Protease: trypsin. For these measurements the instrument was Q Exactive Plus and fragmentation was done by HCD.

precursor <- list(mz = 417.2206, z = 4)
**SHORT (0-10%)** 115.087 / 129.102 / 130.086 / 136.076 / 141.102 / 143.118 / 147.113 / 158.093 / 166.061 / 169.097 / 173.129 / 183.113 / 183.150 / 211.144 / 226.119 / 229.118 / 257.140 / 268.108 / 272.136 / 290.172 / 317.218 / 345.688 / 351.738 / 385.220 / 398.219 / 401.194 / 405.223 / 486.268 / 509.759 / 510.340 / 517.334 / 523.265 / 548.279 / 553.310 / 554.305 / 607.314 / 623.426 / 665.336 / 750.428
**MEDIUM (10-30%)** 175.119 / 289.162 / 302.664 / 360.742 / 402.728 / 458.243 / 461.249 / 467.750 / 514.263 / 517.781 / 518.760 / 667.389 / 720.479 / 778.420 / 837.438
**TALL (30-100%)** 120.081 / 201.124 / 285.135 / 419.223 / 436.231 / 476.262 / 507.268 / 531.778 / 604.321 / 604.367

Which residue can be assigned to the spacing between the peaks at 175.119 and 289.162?
A residue mass of 114.043, that of asparagine (N), matches the observed gap of 114.043.

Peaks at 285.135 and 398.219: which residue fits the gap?
The spacing of 113.084 matches leucine or isoleucine (L/I), whose residue mass is 113.084.

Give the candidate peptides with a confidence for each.
FHIDRPAPQPAFNR (99%)

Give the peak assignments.
mz,ion
175.119,y1
289.162,y2
436.231,y3
507.268,y4
604.321,y5
302.664,y5^2
461.249,y12^3
285.135,b2
398.219,b3
837.438,b7
419.223,b7^2
467.750,b8^2
531.778,b9^2
158.093,y1-NH3
272.136,y2-NH3
523.265,b9-NH3^2
607.314,b11-NH3^2
257.140,a2
141.102,int PA-CO
169.097,int PA
201.124,int ID-CO
226.119,int PQ
229.118,int ID
385.220,int IDR
120.081,F immonium

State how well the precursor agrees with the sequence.
Compared with the calculated m/z (417.2207), the error amounts to -0.2 ppm.